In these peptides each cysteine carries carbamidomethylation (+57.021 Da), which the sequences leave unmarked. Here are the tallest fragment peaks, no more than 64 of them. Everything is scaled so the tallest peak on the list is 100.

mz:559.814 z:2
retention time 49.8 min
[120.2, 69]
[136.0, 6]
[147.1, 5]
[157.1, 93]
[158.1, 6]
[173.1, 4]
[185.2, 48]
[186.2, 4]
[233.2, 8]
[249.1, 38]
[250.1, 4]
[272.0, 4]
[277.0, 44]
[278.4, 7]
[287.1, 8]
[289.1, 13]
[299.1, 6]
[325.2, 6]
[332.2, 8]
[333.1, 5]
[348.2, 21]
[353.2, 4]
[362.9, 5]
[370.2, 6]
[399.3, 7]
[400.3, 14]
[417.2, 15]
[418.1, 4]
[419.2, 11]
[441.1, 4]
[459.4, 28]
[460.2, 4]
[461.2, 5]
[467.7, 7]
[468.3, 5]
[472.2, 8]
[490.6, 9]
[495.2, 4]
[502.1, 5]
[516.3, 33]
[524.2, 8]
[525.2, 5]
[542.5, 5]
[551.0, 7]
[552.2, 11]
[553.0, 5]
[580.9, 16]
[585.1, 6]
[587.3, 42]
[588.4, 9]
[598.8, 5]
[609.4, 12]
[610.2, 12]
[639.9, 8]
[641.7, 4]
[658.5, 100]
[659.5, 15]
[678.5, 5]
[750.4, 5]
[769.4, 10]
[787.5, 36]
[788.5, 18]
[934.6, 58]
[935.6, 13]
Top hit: AIFEAAVQAAK (almost certain, 99%)
Bonds covered: 8 of 10
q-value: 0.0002
Measured neutral mass: 1117.613 Da
Residues the ladder does not order: A1-I2
Fragment ions:
  658.5 y7
  157.1 a2
  120.2 imm F
  934.6 y9
  185.2 b2
  587.3 y6
  787.5 y8
  516.3 y5
  788.5 y8 isotope
  659.5 y7 isotope
  417.2 y4
  400.3 y4-NH3
  935.6 y9 isotope
  289.1 y3
  769.4 y8-H2O
  588.4 y6 isotope
  332.2 b3
  399.3 y4-H2O
  551.0 prec-H2O^2
  147.1 y1
  461.2 b4
  418.1 y4 isotope

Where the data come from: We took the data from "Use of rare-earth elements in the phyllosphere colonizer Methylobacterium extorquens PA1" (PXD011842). The biological source of the sample is Methylorubrum extorquens PA1. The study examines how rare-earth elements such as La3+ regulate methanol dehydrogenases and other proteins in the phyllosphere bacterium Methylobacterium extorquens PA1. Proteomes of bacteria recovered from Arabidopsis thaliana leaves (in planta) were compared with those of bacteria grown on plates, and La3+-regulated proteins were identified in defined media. Protease: trypsin. Mass spectrometer Orbitrap Fusion, fragmentation HCD. MS2 resolution: low (0.5 m/z tolerance).